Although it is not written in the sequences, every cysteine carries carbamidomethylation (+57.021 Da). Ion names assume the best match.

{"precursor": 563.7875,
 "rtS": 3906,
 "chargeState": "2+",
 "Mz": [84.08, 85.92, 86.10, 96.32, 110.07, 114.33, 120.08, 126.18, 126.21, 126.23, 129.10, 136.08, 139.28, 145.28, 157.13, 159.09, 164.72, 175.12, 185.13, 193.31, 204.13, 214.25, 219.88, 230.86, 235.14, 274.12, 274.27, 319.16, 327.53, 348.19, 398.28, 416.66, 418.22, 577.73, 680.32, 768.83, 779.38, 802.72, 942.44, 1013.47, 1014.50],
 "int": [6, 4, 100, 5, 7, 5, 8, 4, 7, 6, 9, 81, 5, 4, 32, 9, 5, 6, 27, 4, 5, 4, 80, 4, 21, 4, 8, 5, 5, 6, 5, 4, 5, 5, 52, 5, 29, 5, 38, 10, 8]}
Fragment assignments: L/I immonium at 86.10, Y immonium at 136.08, y5 at 680.32, y7 at 942.44, a2 at 157.13, y6 at 779.38, b2 at 185.13, y8 at 1013.47, W immonium at 159.09, F immonium at 120.08, y1 at 175.12, b3 at 348.19, y3 at 418.22
Assignment: LAYVDFWGR
Confidence: almost certain, 99%
Competing matches: none
Calculated monoisotopic mass: 1125.5607 Da; Bond coverage: 6 of 8; Source protein: Transmembrane protein 186 (Tmem186, Q059A4); Position in protein: 136-144; Organism: Drosophila melanogaster; Observed mass: 1125.560 Da; Stretches of unproven order: D5-F6, W7-G8

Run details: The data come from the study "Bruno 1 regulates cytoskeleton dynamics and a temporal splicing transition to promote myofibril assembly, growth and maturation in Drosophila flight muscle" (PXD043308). Sample origin: Drosophila melanogaster. Recorded for this sample: material: flight muscle. The sample was digested using trypsin. The instrument in this experiment was Q Exactive HF; ions were fragmented by HCD.